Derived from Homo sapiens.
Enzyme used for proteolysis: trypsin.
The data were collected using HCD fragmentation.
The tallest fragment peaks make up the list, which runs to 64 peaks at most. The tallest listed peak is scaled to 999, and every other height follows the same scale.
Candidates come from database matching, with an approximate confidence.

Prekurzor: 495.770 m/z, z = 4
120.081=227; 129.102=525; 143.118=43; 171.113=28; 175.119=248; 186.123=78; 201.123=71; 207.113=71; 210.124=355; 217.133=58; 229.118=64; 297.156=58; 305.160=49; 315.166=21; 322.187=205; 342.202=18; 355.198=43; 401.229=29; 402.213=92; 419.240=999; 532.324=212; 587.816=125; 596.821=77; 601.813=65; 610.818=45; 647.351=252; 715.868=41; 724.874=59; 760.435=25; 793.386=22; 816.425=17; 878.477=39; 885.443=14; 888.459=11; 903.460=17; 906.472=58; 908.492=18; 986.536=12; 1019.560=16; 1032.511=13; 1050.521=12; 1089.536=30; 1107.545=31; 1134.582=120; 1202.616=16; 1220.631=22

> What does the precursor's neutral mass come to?
Mass (neutral) 1979.051 Da, computed as (m/z − 1.00728) × 4.

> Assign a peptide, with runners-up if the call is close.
{"EGKPEKFSFGLLDLPFR": "very high"}

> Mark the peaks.
  120.081 imm F
  143.118 internal-GL-CO
  171.113 internal-GL
  175.119 y1+
  186.123 internal-GK
  201.123 internal-LD-CO
  210.124 y3++
  229.118 internal-LD
  297.156 b3-H2O+
  305.160 y2-NH3+
  315.166 b3+
  322.187 y2+
  342.202 internal-LLD
  355.198 internal-KPE
  401.229 y3-H2O+
  402.213 y3-NH3+
  419.240 y3+
  532.324 y4+
  601.813 b11-H2O++
  610.818 b11++
  647.351 y5+
  715.868 b13-H2O++
  724.874 b13++
  760.435 y6+
  816.425 b7+
  885.443 b8-H2O+
  903.460 b8+
  1032.511 b9-H2O+
  1050.521 b9+
  1089.536 b10-H2O+
  1107.545 b10+
  1202.616 b11-H2O+
  1220.631 b11+

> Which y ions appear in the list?
y1, y2, y3, y4, y5 and y6.

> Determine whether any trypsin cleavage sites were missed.
The count is 1, after K6.

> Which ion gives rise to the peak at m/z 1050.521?
That peak, m/z 1050.521, is b9+: the first 9 residues (EGKPEKFSF), charge 1+.

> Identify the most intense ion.
Peak m/z 419.240 -> y3+: the last 3 residues (PFR), charge 1+.